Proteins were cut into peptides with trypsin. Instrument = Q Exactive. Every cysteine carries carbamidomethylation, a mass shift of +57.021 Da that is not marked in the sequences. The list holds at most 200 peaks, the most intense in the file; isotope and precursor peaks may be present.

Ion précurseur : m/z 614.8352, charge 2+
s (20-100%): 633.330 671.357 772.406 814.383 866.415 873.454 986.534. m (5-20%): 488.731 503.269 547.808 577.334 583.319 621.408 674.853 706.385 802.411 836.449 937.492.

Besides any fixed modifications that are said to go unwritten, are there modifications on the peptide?
No modifications to list.

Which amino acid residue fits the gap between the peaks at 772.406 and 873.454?
They sit 101.048 apart, and that matches threonine (T) (residue mass 101.048).

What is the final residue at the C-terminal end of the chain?
Lysine, i.e. K.

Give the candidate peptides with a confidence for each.
1) LELTTPACPVK: secure, 99%

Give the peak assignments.
503.269 -> y4, 671.357 -> y6, 772.406 -> y7, 873.454 -> y8, 986.534 -> y9

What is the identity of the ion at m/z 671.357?
It is y6 at m/z 671.357: the last 6 residues (PACPVK), charge 1+.

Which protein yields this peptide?
Fe-S cluster assembly factor HCF101, chloroplastic (HCF101, Q6STH5), residues 121 to 131.